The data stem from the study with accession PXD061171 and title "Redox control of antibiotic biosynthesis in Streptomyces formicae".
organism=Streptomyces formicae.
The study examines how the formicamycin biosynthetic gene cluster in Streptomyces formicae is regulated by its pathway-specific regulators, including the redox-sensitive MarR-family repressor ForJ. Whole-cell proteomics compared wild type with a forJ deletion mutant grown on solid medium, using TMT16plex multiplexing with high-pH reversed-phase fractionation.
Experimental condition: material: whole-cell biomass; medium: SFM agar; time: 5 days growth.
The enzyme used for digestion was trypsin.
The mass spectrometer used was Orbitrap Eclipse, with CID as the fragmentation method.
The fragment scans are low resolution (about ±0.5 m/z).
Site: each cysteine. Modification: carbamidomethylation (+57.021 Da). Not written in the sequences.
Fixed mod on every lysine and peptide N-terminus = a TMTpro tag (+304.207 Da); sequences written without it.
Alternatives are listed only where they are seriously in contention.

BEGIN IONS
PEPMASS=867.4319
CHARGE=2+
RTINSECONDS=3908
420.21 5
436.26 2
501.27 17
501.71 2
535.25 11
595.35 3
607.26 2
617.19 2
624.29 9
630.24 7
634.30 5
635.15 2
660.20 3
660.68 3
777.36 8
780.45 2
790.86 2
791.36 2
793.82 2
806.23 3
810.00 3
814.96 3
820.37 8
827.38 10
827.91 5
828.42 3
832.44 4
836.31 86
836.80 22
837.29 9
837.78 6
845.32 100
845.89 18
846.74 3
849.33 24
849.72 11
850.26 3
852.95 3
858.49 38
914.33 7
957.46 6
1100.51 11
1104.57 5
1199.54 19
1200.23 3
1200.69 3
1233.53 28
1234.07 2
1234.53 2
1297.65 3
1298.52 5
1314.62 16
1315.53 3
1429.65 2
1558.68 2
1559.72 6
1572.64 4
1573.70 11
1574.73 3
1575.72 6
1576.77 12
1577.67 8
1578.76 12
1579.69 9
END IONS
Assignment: DDVWHFEPTQR
P(correct): 99%
Calculated monoisotopic mass: 1732.8494 Da; Precursor mass error: -0.1 ppm; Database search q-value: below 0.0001; Protein's organism: Streptomyces formicae
Peak labels:
420.21 b1
501.27 y4
535.25 b2
630.24 y5
634.30 b3
635.15 b3 isotope
777.36 y6
820.37 b4
858.49 prec-H2O++
914.33 y7
957.46 b5
1100.51 y8
1104.57 b6
1199.54 y9
1233.53 b7
1297.65 y10-NH3
1314.62 y10
1315.53 y10 isotope
1559.72 b10